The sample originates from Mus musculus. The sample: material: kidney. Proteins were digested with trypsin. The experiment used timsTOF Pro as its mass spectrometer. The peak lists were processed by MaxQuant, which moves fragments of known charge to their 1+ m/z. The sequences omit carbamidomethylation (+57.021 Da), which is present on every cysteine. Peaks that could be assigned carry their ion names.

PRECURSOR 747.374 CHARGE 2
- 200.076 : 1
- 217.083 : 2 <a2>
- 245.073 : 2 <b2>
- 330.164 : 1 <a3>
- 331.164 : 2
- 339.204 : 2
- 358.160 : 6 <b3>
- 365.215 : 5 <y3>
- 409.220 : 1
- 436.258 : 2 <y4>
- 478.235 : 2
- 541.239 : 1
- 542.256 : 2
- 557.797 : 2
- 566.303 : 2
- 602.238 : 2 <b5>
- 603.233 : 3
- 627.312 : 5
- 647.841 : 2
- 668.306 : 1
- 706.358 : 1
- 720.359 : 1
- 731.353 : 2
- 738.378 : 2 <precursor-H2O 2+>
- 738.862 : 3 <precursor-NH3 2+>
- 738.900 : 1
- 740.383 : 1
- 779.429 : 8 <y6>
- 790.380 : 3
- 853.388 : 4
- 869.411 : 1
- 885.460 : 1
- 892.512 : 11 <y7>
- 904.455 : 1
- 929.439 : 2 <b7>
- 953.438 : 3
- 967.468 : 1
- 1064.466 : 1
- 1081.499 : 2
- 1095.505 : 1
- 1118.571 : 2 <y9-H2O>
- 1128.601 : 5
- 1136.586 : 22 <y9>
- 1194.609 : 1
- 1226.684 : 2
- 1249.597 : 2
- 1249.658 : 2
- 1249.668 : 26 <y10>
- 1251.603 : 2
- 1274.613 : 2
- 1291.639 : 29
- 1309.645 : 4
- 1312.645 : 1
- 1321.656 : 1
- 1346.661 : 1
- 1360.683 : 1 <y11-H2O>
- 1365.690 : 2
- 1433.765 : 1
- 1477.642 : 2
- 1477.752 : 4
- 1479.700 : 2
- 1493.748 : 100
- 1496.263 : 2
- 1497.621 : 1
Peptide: DELDELK(+86.04)EAFAK (0.90)
Modifications: hydroxyisobutyrylation on K7
Calculated mass: 1492.7297 Da
Explained intensity: 31%
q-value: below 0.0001
Protein: Plastin-3 (Pls3, Q99K51)
Protein's organism: Mus musculus
Observed mass: 1492.733 Da